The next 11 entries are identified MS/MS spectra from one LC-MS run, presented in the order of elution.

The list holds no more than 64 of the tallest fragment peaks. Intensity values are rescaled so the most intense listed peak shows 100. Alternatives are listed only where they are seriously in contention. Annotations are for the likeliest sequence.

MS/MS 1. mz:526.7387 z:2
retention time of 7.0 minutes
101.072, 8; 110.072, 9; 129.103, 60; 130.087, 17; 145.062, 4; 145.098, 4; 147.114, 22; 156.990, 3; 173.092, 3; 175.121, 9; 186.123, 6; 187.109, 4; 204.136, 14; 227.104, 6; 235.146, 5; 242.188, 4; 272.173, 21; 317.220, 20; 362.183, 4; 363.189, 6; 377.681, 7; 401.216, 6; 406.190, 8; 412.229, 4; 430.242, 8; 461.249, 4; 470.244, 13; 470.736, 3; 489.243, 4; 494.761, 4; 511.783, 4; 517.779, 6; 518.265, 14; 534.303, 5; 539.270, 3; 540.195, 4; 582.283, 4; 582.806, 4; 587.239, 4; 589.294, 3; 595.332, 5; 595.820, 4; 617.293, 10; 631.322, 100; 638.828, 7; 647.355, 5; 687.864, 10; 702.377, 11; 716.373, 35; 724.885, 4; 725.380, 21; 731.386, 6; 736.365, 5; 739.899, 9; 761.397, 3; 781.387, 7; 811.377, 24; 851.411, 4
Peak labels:
147.114  y1 +K
204.136  y2 +G
518.265  y5 +GEQ
589.294  y6 +A
736.365  y7 +F
145.062  b2 +GS
129.103  y1-H2O
130.087  y1-NH3
186.123  y2-H2O
187.109  y2-NH3
101.072  Q immonium
Peptide call: GSGDFAGEQGK
ID confidence: 90%

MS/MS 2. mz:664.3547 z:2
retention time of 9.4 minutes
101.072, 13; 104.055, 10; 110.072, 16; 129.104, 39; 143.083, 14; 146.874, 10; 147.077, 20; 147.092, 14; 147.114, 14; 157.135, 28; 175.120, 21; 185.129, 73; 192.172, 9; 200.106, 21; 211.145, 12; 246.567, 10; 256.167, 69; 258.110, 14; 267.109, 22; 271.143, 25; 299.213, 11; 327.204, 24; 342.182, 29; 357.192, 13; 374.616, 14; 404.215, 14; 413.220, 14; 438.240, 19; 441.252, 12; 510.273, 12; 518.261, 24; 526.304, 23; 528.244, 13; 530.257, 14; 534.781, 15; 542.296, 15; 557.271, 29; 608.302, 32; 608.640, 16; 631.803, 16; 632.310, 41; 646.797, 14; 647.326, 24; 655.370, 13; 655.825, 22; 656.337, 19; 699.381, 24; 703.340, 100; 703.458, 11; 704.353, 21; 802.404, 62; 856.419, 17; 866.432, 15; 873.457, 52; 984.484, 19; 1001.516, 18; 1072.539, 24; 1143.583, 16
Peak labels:
147.077  y1 +Q
404.215  y3 +KE
518.261  y4 +N
632.310  y5 +N
703.340  y6 +A
802.404  y7 +V
873.457  y8 +A
1001.516  y9 +Q
1072.539  y10 +A
1143.583  y11 +A
185.129  b2 +LA
256.167  b3 +A
327.204  b4 +A
526.304  b6 +QA
258.110  y2-H2O
856.419  y8-NH3
984.484  y9-NH3
438.240  b5-NH3
157.135  a2
143.083  internal-AA
200.106  internal-AQ
271.143  internal-AAQ
342.182  internal-AAAQ
357.192  internal-NNK
101.072  Q immonium
Peptide call: LAAAQAVANNKEQ
ID confidence: 99%

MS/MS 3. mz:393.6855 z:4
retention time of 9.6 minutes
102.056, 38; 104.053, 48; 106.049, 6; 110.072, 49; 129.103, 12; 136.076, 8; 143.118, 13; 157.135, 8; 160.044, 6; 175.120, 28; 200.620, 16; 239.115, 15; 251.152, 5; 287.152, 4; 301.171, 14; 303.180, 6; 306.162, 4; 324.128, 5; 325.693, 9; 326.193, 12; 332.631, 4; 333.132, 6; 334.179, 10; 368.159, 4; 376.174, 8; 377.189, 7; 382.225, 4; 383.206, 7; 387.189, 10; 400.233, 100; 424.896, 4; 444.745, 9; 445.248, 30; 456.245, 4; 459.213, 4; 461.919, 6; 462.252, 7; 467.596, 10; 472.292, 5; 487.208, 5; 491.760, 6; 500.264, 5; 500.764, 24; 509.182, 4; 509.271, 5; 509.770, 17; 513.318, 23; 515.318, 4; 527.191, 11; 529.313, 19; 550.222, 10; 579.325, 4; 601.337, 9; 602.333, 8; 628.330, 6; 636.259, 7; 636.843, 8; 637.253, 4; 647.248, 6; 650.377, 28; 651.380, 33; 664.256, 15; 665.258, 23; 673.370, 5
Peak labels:
175.120  y1 +R
287.152  y7+++
550.222  b4
110.072  H immonium
136.076  Y immonium
Peptide call: RDYDYHTTAHHR
ID confidence: 90%

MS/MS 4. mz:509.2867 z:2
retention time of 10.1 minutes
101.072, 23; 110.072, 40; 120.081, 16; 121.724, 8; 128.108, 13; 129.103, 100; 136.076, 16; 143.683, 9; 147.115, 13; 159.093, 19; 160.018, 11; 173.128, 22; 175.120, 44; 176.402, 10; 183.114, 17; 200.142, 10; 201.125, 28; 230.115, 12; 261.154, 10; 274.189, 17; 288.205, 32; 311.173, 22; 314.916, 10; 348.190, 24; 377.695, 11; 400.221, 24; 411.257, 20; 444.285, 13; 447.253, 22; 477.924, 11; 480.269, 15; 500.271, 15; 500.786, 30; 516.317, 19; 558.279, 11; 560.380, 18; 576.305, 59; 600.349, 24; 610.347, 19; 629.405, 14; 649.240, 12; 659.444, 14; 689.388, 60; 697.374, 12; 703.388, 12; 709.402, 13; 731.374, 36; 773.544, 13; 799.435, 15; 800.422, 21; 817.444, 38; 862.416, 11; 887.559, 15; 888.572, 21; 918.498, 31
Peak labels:
147.115  y1 +K
261.154  y3 +GG
348.190  y4 +S
447.253  y5 +V
576.305  y6 +E
689.388  y7 +L
817.444  y8 +Q
918.498  y9 +T
201.125  b2 +VT
129.103  y1-H2O
799.435  y8-H2O
800.422  y8-NH3
400.221  y8-H2O++
183.114  b2-H2O
311.173  b3-H2O
173.128  a2
500.271  precursor-H2O++
101.072  Q immonium
Peptide call: VTQLEVSGGK
ID confidence: 99%

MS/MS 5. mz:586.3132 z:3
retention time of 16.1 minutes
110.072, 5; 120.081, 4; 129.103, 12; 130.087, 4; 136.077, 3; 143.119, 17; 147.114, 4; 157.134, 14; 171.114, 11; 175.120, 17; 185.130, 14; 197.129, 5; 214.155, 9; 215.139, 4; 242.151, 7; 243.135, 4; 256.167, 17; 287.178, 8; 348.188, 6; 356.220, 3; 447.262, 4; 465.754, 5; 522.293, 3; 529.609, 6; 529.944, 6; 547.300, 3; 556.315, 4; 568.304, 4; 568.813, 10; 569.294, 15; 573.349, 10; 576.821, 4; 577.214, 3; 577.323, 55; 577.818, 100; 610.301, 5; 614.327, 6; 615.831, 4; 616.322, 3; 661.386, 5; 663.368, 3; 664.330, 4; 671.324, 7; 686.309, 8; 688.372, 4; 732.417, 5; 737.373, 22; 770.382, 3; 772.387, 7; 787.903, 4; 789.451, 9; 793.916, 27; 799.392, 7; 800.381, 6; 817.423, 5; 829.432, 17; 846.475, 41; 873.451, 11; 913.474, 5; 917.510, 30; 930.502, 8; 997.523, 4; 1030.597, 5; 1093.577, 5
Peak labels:
147.114  y1 +K
547.300  y10++
615.831  y11++ +H
737.373  y14++ +GAD
793.916  y15++ +L
529.609  y15+++
829.432  y16++ +A
171.114  b2 +VA
129.103  y1-H2O
130.087  y1-NH3
143.119  a2
110.072  H immonium
136.077  Y immonium
529.944  y15+++ iso1
Peptide call: VALGADHGGYELKEAVK
ID confidence: 90%
Probably co-isolated: AALAGGATLVSGGK, charge 2, m/z 586.84; its peaks: b3 256.167, y4 348.188, y9 789.451, y10 846.475, y11 917.510, y12 1030.597

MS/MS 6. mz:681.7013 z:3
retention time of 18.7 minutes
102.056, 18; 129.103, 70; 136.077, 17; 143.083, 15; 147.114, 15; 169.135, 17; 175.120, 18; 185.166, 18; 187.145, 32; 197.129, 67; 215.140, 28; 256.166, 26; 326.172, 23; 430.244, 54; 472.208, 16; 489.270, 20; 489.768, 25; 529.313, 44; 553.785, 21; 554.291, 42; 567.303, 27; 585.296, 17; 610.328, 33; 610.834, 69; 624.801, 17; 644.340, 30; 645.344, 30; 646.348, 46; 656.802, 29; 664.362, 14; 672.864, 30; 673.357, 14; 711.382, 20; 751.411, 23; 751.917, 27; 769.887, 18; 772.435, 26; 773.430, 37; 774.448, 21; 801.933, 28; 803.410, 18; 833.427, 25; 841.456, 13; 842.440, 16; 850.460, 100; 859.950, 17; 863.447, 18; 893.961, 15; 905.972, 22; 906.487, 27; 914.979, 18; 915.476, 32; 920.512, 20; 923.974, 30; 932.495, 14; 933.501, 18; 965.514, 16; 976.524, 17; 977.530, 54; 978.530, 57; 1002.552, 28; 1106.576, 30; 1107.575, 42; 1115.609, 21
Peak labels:
147.114  y1 +K
711.382  y6
1002.552  y8 +YK
751.411  y13++
801.933  y14++ +T
850.460  y15++ +P
914.979  y16++ +E
965.514  y17++ +T
215.140  b2 +LT
129.103  y1-H2O
841.456  y15-H2O++
905.972  y16-H2O++
197.129  b2-H2O
326.172  b3-H2O
187.145  a2
472.208  internal-PTSGE
585.296  internal-PTSGEI
102.056  E immonium
136.077  Y immonium
751.917  y13++ iso1
915.476  y16++ iso1
Peptide call: LTEPTSGEIIYKGQHLEK
ID confidence: 99%
Probably co-isolated: AALEGFKDVPGTR, charge 2, m/z 680.87; its peaks: b2 143.083, y1 175.120, b3 256.166, y4 430.244, y5 529.313, y6 644.340, y7 772.435, y9 976.524

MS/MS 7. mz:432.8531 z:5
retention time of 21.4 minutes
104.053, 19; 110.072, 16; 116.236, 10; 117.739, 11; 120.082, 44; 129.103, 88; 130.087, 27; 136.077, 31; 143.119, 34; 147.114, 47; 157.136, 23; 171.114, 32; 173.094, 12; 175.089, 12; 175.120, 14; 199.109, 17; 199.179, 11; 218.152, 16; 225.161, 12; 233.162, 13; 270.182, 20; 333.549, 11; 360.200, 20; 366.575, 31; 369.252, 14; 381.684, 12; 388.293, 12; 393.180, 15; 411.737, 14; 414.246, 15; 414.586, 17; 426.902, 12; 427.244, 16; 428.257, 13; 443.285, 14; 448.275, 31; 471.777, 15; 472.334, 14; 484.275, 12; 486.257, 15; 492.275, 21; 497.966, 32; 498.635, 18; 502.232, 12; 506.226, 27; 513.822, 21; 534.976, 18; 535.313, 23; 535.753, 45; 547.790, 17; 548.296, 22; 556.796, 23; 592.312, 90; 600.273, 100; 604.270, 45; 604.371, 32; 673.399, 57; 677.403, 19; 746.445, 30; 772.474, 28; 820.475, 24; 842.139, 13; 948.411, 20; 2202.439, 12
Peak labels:
147.114  y1 +K
673.399  y5
772.474  y6 +V
443.285  y7++ +I
604.371  y10++ +GKH
746.445  y14++
497.966  y14+++
171.114  b2 +VA
270.182  b3 +V
369.252  b4 +V
484.275  b5 +D
129.103  y1-H2O
130.087  y1-NH3
143.119  a2
110.072  H immonium
Peptide call: VAVVDGQGGGIGKHIVEQLRK
ID confidence: 99%

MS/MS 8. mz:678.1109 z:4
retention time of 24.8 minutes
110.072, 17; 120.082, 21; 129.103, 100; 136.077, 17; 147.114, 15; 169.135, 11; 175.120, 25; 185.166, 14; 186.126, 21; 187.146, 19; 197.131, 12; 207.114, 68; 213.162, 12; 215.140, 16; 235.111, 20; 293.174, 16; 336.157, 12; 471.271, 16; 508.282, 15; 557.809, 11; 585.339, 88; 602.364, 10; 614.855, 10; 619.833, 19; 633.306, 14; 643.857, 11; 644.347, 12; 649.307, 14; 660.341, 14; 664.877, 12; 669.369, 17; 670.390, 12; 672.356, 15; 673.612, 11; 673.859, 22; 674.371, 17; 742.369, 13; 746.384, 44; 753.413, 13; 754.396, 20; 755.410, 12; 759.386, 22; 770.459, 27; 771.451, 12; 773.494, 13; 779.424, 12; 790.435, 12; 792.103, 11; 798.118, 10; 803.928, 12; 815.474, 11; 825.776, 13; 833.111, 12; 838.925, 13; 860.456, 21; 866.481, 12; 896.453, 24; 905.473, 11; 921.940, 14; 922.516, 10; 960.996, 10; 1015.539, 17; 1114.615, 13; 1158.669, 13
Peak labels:
175.120  y1 +R
585.339  y5
293.174  y5++
770.459  y7 +GK
1015.539  y9 +NM
1114.615  y10 +V
557.809  y10++
838.925  y15++
896.453  y16++ +D
754.396  y20+++
792.103  y21+++ +I
825.776  y22+++ +T
235.111  b2 +SF
336.157  b3 +T
790.435  b7
660.341  b12++
508.282  b9-H2O++
207.114  a2
673.612  precursor-H2O++++
673.859  precursor-NH3++++
185.166  internal-IV-CO
186.126  internal-GK
187.146  internal-TI-CO
197.131  internal-TI-H2O
213.162  internal-IV
215.140  internal-TI
120.082  F immonium
136.077  Y immonium
Peptide call: SFTIKNVKDGNDYIVNMGKPEIAR
ID confidence: 99%

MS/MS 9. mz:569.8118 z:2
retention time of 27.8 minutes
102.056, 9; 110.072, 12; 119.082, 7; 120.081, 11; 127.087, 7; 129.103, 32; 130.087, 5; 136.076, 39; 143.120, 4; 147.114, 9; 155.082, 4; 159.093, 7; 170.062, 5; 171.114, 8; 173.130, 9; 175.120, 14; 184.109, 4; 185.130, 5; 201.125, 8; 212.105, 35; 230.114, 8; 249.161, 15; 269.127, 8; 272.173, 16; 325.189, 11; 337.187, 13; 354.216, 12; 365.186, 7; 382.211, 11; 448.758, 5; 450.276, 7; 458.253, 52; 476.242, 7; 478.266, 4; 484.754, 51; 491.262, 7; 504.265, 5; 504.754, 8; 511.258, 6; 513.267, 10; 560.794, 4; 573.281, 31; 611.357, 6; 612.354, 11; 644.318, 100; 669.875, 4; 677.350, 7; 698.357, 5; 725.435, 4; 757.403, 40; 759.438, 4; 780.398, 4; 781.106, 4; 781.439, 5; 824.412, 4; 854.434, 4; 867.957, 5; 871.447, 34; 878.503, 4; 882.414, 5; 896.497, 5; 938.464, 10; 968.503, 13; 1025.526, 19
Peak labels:
175.120  y1 +R
272.173  y2 +P
458.253  y3 +W
573.281  y4 +D
644.318  y5 +A
757.403  y6 +I
871.447  y7 +N
968.503  y8 +P
484.754  y8++
1025.526  y9 +G
513.267  y9++
171.114  b2 +LG
382.211  b4 +PN
476.242  y8-NH3++
504.265  y9-H2O++
504.754  y9-NH3++
365.186  b4-NH3
478.266  b5-NH3
143.120  a2
354.216  a4
127.087  internal-GP-CO
155.082  internal-GP
184.109  internal-PN-CO
185.130  internal-IA
212.105  internal-PN
269.127  internal-GPN
325.189  internal-PNI
511.258  internal-PNIAD
159.093  W immonium
Peptide call: LGPNIADWPR
ID confidence: 90%

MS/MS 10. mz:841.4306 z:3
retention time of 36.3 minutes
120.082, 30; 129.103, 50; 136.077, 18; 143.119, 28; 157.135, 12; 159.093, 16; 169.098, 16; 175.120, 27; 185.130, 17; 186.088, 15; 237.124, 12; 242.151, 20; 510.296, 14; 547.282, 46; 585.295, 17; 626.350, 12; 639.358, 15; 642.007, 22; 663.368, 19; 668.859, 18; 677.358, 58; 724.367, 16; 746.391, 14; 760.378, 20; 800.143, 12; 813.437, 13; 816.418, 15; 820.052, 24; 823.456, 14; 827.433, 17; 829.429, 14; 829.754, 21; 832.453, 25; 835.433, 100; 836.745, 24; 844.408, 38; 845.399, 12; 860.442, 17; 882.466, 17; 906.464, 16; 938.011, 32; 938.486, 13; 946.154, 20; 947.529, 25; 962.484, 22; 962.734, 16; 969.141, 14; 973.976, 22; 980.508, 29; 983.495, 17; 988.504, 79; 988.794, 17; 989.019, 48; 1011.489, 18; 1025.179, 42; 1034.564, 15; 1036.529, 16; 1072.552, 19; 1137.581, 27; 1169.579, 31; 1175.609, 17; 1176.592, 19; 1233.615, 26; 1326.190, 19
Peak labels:
175.120  y1 +R
547.282  y3 +WW
1169.579  y9
585.295  y9++
962.484  y15++
242.151  b2 +QI
677.358  b11++
988.504  b17++
1011.489  y16-NH3++
980.508  b8-NH3
668.859  b11-NH3++
1072.552  b18-H2O++
835.433  precursor-H2O+++
159.093  W immonium
Peptide call: QILEDIRERAEPPEIADWWR
ID confidence: 90%

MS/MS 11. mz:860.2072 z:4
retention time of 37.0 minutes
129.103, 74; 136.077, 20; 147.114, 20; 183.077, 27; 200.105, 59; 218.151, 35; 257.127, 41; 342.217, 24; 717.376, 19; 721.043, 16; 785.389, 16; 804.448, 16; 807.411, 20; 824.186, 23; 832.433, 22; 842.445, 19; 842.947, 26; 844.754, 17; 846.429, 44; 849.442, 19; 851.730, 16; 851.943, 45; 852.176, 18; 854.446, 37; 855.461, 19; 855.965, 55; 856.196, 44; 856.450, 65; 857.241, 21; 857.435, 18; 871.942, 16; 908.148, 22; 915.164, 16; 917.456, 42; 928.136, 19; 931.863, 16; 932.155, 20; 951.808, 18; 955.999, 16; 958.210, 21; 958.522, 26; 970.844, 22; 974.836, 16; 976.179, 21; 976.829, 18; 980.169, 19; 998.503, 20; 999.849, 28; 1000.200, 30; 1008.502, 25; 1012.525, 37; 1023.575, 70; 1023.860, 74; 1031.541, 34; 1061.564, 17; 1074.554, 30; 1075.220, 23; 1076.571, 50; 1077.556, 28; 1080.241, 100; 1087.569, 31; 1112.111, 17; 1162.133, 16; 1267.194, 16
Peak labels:
147.114  y1 +K
218.151  y2 +A
717.376  y7
846.429  y8 +E
917.456  y9 +A
1087.569  y11 +GL
976.179  y29+++
999.849  y30+++ +A
1080.241  y33+++ +GLA
842.445  y34++++ +Q
200.105  b2 +AQ
257.127  b3 +G
955.999  b20++
1012.525  b21++ +L
1076.571  b22++ +K
1112.111  b23++ +A
129.103  y1-H2O
1077.556  y21-NH3++
183.077  b2-NH3
Peptide call: AQGLAAAEAERAAGMARADVLKAQGLAEAEAVEAK
ID confidence: 90%

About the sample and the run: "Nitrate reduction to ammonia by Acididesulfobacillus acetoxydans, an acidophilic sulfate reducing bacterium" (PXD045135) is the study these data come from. The material is from Acididesulfobacillus acetoxydans. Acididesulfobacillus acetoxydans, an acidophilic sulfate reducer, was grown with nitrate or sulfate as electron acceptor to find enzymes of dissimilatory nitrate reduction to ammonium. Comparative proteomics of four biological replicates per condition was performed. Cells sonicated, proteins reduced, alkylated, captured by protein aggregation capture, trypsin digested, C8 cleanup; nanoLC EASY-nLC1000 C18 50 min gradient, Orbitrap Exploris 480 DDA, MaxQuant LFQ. Conditions of this sample: strain: DSM 29876; material: cells; medium: anoxic basal medium with glycerol and yeast extract; time: mid-exponential phase; treatment: sulfate as electron acceptor (20 mM sulfate). Proteolytic enzyme: trypsin. The fragmentation method was HCD, and the measurements were made on Orbitrap Exploris 480.